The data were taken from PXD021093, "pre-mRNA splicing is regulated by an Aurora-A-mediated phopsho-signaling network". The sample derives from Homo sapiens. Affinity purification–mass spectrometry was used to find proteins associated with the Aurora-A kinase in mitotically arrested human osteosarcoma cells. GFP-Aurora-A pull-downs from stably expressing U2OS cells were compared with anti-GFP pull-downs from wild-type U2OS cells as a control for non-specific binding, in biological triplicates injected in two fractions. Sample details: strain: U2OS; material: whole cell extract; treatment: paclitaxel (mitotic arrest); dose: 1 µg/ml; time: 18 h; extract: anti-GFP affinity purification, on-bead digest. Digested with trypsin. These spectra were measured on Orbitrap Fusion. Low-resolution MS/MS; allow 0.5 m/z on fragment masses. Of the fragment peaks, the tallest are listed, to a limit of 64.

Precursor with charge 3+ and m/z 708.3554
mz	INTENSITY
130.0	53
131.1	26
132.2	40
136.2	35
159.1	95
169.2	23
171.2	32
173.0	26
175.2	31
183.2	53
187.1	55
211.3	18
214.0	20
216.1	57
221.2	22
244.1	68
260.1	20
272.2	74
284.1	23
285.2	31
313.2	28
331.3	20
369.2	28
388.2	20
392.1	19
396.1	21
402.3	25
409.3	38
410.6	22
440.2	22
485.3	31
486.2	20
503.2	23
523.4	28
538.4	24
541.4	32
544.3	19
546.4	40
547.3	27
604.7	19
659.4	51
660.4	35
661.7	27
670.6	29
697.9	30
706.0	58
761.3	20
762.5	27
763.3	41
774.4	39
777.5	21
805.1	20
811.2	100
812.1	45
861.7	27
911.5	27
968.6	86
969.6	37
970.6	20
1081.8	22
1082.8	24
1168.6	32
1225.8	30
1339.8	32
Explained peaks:
  388.2 y4+
  1225.8 y12+
  187.1 b2+ +GE
  761.3 b15++
  284.1 y3-NH3+
  169.2 b2-H2O+
  159.1 a2+
  216.1 a3+
  313.2 a4+
  244.1 y2+ or b3+
Possible sequences:
  GEGPEVDVN[Deamidated]LPKADVDVSGPK: 0.35
  anything else: 0.65